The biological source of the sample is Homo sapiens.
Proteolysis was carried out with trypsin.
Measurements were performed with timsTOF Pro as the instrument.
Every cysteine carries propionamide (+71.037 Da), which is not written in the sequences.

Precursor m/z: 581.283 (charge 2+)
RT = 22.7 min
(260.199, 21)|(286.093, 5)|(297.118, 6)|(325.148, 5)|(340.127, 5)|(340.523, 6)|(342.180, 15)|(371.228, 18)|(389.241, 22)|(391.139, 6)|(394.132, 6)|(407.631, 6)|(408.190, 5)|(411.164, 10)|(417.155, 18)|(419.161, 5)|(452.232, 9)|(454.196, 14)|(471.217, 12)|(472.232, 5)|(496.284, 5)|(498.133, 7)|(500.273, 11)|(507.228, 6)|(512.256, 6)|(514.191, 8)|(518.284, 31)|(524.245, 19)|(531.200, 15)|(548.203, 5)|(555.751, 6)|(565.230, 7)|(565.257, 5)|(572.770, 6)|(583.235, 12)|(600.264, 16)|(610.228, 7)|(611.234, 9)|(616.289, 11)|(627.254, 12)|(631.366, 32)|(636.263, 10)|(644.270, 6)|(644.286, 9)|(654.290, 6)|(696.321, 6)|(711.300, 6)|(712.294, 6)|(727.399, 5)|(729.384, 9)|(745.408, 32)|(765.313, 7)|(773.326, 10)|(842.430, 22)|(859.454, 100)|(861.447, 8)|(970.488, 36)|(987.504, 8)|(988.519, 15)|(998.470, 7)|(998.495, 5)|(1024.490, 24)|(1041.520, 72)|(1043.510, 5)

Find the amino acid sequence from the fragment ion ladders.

The precursor ion at m/z 581.283 carries charge 2+, so its neutral mass is 1160.551 Da.

y ions read from the C-terminal end; the starting point is water plus a proton (19.018):
y2 260.199: +241.181 = a gap that could be K + L/I
y3 389.241: +129.042 = E
y4 518.284: +129.043 = E
y5 631.366: +113.082 = L/I
y6 745.408: +114.042 = N
y7 859.454: +114.046 = N
y8 987.504: +128.050 = Q
Between the last y ion and the whole peptide (MH+): 174.05 = C(+71.04)

b ions, from the N-terminus, starting at a proton (1.007):
b? 417.155: +416.148 = a stretch of undetermined residues
b? 531.200: +114.045 = N
b? 644.286: +113.086 = L/I
b? 773.326: +129.040 = E
Whole peptide (MH+, less water) minus the last b ion: 370.22 = a stretch of undetermined residues

Reading, N- to C-terminus: CQNNLEE<241.181> (unresolved stretches are given as masses). Mass does not tell L from I, so L stands for either.

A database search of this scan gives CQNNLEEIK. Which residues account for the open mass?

IK accounts for the 241.181 gap (calc. 241.179).
Calculated mass 1160.550 Da; observed 1160.551 Da.

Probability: 99%
Peak labels: 260.199 y_2 | 342.180 NNL internal | 371.228 y_3-H2O | 389.241 y_3 | 417.155 b_3 | 471.217 NNLE internal | 500.273 y_4-H2O | 518.284 y_4 | 531.200 b_4 | 572.770 precursor-NH3^2+ | 616.289 a_5 | 627.254 b_5-NH3 | 631.366 y_5 | 644.286 b_5 | 727.399 y_6-H2O | 745.408 y_6 | 773.326 b_6 | 842.430 y_7-NH3 | 859.454 y_7 | 970.488 y_8-NH3 | 987.504 y_8